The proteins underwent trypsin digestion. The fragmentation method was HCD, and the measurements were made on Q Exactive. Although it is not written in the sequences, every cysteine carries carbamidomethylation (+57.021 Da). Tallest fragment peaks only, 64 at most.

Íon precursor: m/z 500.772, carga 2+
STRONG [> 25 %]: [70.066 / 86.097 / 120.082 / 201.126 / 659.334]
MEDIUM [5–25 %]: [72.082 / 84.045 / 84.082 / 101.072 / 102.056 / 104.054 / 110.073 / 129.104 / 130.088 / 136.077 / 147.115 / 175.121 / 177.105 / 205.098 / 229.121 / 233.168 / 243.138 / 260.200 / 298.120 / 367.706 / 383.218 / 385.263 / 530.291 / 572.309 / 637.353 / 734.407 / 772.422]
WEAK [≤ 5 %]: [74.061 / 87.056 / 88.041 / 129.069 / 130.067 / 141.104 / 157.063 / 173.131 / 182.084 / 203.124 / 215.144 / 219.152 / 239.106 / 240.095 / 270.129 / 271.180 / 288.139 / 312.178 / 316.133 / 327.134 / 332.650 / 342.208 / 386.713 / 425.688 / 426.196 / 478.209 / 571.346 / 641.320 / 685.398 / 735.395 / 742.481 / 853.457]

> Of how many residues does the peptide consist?
8 residues long.

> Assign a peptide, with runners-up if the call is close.
DIIEFAHR - 0.99

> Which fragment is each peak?
imm. E-H2O (84.045), imm. L/I (86.097), a1 (88.041), imm. E (102.056), imm. H (110.073), imm. F (120.082), y1 (175.121), a2 (201.126), IE-CO internal (215.144), b2 (229.121), IE internal (243.138), y2 (312.178), b3 (342.208), y3 (383.218), y6 2+ (386.713), y4 (530.291), y5-H2O (641.320), y5 (659.334), y6 (772.422)

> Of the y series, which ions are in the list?
y1, y2, y3, y4, y5 and y6.